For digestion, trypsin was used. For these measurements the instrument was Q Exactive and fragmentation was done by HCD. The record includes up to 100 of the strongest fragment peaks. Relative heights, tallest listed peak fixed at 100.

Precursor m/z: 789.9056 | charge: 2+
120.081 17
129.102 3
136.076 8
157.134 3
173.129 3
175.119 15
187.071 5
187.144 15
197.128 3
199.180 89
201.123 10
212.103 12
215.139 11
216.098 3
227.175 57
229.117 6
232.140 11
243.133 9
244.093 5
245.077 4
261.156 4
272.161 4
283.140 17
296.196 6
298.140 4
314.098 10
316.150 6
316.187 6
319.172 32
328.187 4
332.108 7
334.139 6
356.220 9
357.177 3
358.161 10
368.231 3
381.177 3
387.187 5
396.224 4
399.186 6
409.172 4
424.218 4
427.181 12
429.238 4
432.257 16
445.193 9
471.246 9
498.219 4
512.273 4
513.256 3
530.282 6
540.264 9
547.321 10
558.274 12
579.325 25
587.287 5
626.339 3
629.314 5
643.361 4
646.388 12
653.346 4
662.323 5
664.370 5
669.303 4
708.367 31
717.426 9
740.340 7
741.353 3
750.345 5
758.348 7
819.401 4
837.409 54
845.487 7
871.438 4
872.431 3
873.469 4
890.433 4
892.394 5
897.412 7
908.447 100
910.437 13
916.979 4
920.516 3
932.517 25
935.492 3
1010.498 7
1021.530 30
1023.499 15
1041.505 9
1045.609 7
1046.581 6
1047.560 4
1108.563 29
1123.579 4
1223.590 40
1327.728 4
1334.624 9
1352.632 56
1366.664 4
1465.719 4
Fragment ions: 120.08 [Imm-F] | 173.13 [internal-SL-CO] | 175.12 [y1] | 199.18 [a2] | 201.12 [internal-SL] | 215.14 [internal-LE-CO] | 227.18 [b2] | 232.14 [y2] | 243.13 [internal-LE] | 245.08 [internal-ED] | 272.16 [internal-SLA] | 298.14 [internal-DSL-H2O] | 314.10 [internal-EDS-H2O] | 316.15 [internal-DSL] | 319.17 [y3] | 332.11 [internal-EDS] | 356.22 [b3] | 358.16 [internal-LED] | 387.19 [internal-DSLA] | 432.26 [y4] | 445.19 [internal-LEDS] | 471.25 [b4] | 530.28 [a5] | 540.26 [b5-H2O] | 558.27 [b5] | 579.33 [y5] | 653.35 [b6-H2O] | 708.37 [y6] | 819.40 [y7-H2O] | 837.41 [y7] | 871.44 [b8] | 890.43 [y8-H2O] | 908.45 [y8] | 1021.53 [y9] | 1108.56 [y10] | 1223.59 [y11] | 1334.62 [y12-H2O] | 1352.63 [y12] | 1465.72 [y13]
ID: LLEDSLAEEFLSGR
Assignment confidence: 0.99
Explained intensity: 67%
Cleavages seen: 13 of 13
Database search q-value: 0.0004
Measured neutral mass: 1577.797 Da